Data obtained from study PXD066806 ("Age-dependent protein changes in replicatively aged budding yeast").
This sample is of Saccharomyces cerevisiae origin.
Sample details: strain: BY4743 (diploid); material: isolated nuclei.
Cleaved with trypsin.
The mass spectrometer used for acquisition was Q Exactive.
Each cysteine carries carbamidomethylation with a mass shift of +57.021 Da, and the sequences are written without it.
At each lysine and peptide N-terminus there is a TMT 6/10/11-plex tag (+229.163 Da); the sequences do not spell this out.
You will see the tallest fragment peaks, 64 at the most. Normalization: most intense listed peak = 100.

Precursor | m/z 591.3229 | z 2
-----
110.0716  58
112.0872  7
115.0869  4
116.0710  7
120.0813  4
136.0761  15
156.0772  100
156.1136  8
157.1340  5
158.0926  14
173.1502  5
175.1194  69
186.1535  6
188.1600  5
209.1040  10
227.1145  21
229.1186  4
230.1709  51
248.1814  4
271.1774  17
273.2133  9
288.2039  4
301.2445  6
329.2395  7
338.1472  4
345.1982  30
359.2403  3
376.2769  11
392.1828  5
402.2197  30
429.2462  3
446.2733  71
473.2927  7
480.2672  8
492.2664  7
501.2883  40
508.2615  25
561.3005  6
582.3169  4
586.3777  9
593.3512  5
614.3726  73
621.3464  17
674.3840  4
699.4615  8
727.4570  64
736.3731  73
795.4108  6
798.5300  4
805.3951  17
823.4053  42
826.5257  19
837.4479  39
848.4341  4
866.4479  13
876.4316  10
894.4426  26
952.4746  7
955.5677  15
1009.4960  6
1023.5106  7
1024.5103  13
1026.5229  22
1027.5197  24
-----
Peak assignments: y1 +R at 175.12; y2 +I at 288.20; y3 +A at 359.24; y4 +S at 446.27; y5 +D at 561.30; y6 +L at 674.38; y7 +Y at 837.45; b1 +D at 345.20; b2 +Y at 508.26; b3 +L at 621.35; b4 +D at 736.37; b5 +S at 823.41; b6 +A at 894.44; y1-NH3 at 158.09; y2-NH3 at 271.18; y4-NH3 at 429.25; b5-H2O at 805.40; b6-H2O at 876.43; a2 at 480.27; a3 at 593.35; a5 at 795.41; a6 at 866.45; parent-H2O++ at 582.32; int. LD at 229.12; int. YLD at 392.18; R-NH3 immonium at 112.09; Y immonium at 136.08; intact tag at 230.17
First choice: DYLDSAIR
Probability correct: 0.99
Mods: only the fixed ones
Matched intensity: 48%
Cleavages seen: 7 of 7
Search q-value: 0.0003